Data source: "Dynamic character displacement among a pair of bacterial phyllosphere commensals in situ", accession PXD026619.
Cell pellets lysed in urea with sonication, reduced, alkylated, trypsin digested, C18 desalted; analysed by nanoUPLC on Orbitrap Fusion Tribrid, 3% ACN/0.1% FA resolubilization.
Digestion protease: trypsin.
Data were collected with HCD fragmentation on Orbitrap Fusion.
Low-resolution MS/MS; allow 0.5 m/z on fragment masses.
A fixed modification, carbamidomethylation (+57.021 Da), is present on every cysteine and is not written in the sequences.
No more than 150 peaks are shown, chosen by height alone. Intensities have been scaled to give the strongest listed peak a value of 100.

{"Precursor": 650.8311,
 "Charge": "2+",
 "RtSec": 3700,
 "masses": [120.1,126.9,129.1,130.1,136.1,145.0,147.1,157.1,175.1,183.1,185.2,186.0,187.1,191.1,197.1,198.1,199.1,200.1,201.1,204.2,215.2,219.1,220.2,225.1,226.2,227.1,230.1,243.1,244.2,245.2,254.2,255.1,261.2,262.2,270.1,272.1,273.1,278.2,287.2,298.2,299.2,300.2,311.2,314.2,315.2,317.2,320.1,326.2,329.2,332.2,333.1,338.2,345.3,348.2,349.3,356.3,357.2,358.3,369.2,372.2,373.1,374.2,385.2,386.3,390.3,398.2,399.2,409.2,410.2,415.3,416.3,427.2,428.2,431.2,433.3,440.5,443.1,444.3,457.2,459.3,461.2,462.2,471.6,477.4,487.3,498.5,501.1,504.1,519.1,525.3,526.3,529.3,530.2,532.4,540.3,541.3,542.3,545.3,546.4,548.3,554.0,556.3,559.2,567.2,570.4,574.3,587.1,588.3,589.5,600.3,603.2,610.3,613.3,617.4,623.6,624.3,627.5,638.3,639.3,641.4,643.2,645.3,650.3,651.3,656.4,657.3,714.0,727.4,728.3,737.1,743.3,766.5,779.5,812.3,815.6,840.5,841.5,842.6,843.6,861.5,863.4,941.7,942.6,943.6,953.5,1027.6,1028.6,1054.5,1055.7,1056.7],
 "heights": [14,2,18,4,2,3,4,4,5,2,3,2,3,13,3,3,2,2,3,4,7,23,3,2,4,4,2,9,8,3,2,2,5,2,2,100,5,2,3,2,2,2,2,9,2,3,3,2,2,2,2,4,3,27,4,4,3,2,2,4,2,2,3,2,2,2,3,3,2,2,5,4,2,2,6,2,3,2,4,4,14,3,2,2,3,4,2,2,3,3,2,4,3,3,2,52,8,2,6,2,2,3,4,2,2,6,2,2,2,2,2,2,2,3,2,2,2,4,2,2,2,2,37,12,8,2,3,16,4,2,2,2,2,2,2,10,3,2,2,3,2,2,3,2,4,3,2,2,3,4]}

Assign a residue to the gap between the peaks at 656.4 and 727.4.
With a residue mass of 71.0, alanine (A) matches the gap of 71.0.

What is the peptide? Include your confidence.
FAELLADPGDPR
Match confidence: 0.99
Other candidates: none found

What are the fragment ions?
175.1	y(1)
272.1	y(2)
541.3	y(5)
656.4	y(6)
727.4	y(7)
840.5	y(8)
953.5	y(9)
219.1	b(2)
348.2	b(3)
461.2	b(4)
574.3	b(5)
645.3	b(6)
254.2	y(2)-H2O
369.2	y(3)-H2O
427.2	y(4)-NH3
638.3	y(6)-H2O
201.1	b(2)-H2O
556.3	b(5)-H2O
191.1	a(2)
320.1	a(3)
433.3	a(4)
546.4	a(5)
462.2	b(4) isotope
542.3	y(5) isotope
657.3	y(6) isotope
728.3	y(7) isotope
841.5	y(8) isotope

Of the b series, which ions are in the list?
b2, b3, b4, b5 and b6.

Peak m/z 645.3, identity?
The peak at m/z 645.3 is the ion b(6), which here means the first 6 residues (FAELLA), charge 1+.

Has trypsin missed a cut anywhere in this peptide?
No site was missed.